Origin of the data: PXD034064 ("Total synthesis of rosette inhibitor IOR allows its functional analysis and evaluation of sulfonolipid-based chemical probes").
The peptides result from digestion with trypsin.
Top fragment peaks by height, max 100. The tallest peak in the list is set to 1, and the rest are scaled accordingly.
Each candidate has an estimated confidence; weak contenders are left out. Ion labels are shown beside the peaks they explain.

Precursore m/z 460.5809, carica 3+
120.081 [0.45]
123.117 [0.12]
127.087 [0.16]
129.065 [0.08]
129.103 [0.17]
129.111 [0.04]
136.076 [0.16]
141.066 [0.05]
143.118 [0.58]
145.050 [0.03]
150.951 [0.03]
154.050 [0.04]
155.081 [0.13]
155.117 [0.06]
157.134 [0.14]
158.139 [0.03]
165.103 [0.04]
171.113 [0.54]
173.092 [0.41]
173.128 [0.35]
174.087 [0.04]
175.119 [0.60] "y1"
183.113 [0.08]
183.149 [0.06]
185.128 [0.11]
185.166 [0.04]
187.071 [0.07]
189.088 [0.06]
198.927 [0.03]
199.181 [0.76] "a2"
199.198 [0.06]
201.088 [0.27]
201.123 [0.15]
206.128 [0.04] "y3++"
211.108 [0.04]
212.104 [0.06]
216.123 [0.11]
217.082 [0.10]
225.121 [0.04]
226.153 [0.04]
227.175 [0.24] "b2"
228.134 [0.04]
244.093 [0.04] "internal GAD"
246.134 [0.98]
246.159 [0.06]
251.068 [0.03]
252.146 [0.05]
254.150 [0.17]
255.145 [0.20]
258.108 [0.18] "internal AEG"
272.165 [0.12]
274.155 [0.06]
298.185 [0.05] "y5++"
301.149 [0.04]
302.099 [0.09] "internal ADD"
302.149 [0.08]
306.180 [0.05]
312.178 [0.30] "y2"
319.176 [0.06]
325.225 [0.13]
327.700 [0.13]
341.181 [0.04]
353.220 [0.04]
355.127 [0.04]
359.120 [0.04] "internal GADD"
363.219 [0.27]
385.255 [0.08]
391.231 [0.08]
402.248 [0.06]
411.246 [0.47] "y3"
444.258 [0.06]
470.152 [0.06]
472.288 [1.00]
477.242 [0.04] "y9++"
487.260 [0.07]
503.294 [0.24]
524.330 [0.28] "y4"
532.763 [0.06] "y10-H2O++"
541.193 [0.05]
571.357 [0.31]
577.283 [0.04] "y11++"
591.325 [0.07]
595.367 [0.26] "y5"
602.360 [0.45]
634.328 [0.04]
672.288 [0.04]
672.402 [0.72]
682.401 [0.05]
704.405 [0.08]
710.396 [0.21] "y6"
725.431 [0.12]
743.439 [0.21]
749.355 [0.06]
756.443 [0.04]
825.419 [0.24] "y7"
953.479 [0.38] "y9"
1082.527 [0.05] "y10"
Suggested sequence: LLAEGADDAIVHR
Match probability: 0.99
Also possible: none
Modified residues: none
Molecular formula: C59H98N18O20
Calculated monoisotopic mass: 1378.7205 Da
Mass error: +0.3 ppm
Neutral mass: 1378.721 Da